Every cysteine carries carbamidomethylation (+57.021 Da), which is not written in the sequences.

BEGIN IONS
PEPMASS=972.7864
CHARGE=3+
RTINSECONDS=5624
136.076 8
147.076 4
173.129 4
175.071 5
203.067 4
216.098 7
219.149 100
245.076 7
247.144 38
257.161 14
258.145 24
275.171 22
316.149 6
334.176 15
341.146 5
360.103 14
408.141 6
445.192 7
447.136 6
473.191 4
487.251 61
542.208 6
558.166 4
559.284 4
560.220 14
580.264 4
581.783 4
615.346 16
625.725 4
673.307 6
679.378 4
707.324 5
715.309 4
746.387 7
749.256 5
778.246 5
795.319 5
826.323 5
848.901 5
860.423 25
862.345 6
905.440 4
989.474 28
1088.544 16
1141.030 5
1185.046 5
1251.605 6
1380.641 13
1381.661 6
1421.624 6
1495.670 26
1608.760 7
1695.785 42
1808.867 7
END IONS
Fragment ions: {"275.171": "y2", "487.251": "y4", "615.346": "y5", "746.387": "y6", "860.423": "y7", "989.474": "y8", "1088.544": "y9", "1251.605": "y10", "1380.641": "y11", "1495.670": "y12", "1608.760": "y13", "1695.785": "y14", "1808.867": "y15", "1141.030": "y19(2+)", "247.144": "b2", "334.176": "b3", "257.161": "y2-18", "258.145": "y2-17", "219.149": "a2", "147.076": "internal SS-28", "175.071": "internal SS", "203.067": "internal SD", "216.098": "internal SQ", "245.076": "internal DE", "316.149": "internal SLD", "341.146": "internal PDQ", "360.103": "internal DED", "408.141": "internal DEY", "445.192": "internal SLDE", "447.136": "internal SDED", "473.191": "internal DEDL", "136.076": "immonium Y"}
Top candidate: FVSSQSDEDLISLDEYVENMKPDQK
Probability correct: 99%
Calculated mass: 2915.3382 Da
Precursor error: -0.3 ppm
Cleavages seen: 16 of 24
From protein: Heat shock protein 90 (KK1_030235, A0A151S032)
Measured neutral mass: 2915.337 Da

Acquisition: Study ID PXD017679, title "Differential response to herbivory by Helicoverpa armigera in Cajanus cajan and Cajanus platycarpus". Organism of origin: Cajanus cajan. Sample details: material: leaf. Cleavage enzyme: trypsin. Instrument = Q Exactive HF.